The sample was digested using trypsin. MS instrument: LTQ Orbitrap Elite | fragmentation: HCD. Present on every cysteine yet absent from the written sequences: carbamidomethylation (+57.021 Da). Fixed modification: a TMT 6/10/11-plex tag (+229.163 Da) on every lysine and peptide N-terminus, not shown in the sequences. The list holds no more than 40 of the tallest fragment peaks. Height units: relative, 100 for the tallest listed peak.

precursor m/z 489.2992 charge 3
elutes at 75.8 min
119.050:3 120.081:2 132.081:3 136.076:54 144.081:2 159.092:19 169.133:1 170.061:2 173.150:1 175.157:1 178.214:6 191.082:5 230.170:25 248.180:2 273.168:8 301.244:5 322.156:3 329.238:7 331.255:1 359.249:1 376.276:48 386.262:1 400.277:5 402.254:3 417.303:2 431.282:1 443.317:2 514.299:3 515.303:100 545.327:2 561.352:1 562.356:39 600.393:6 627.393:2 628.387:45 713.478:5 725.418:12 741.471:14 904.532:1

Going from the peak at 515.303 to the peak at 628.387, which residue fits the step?
It works out to 113.084, which fits leucine or isoleucine (L/I) (residue mass 113.084).

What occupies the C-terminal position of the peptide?
Lysine (K)

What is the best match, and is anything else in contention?
VADLLYWK
Confidence: 0.99
Competing matches: none in contention

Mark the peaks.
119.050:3 [none] 120.081:2 [none] 132.081:3 [none] 136.076:54 [immonium Y] 144.081:2 [none] 159.092:19 [immonium W] 169.133:1 [none] 170.061:2 [none] 173.150:1 [none] 175.157:1 [none] 178.214:6 [none] 191.082:5 [none] 230.170:25 [tag ion] 248.180:2 [none] 273.168:8 [y_2-17^2] 301.244:5 [a_1] 322.156:3 [none] 329.238:7 [b_1] 331.255:1 [none] 359.249:1 [y_1-17] 376.276:48 [y_1] 386.262:1 [none] 400.277:5 [b_2] 402.254:3 [none] 417.303:2 [none] 431.282:1 [none] 443.317:2 [none] 514.299:3 [none] 515.303:100 [b_3] 545.327:2 [y_2-17] 561.352:1 [none] 562.356:39 [y_2] 600.393:6 [a_4] 627.393:2 [none] 628.387:45 [b_4] 713.478:5 [a_5] 725.418:12 [y_3] 741.471:14 [b_5] 904.532:1 [b_6]

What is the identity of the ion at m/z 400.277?
The peak at m/z 400.277 is the ion b_2, which here means the first 2 residues (VA), charge 1+.

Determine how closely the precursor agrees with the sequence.
Expected m/z 489.2988; deviation +0.8 ppm.

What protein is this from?
Reticulon-2 (Rtn2, O70622), residues 272 to 279.